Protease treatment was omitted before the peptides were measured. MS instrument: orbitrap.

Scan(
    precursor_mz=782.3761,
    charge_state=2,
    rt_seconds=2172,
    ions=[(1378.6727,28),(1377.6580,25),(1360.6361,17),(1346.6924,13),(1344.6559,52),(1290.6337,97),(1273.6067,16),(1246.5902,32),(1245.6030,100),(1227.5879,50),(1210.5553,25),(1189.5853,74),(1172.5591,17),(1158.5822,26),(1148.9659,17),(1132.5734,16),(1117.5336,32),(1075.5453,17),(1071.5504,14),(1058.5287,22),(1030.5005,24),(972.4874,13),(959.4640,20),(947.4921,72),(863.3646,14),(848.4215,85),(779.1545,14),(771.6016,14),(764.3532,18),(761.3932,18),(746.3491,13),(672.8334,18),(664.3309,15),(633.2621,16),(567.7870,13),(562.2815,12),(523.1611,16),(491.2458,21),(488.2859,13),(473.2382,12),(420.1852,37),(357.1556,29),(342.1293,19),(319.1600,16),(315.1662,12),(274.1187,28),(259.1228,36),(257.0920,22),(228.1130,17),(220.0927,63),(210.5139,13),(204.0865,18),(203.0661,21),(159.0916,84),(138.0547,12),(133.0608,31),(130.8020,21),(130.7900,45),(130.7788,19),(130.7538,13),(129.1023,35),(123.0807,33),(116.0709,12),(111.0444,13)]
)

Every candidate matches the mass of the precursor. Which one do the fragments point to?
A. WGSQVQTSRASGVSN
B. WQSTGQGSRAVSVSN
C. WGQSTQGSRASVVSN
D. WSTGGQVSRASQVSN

WSTGGQVSRASQVSN, listed as D.

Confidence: 99%
Fragment assignments:
- 133.06: y1+
- 220.09: y2+
- 319.16: y3+
- 761.39: y7+
- 848.42: y8+
- 947.49: y9+
- 1075.55: y10+
- 1132.57: y11+
- 1189.59: y12+
- 1290.63: y13+
- 1377.66: y14+
- 274.12: b2+
- 959.46: b9+
- 1030.50: b10+
- 1117.53: b11+
- 1245.60: b12+
- 1344.66: b13+
- 672.83: b13++
- 203.07: y2-NH3+
- 1058.53: y10-NH3+
- 1172.56: y12-NH3+
- 1273.61: y13-NH3+
- 1360.64: y14-NH3+
- 357.16: b3-H2O+
- 1227.59: b12-H2O+
- 664.33: b13-NH3++
- 315.17: internal QVS
- 159.09: immonium W
- 1378.67: y14+ iso1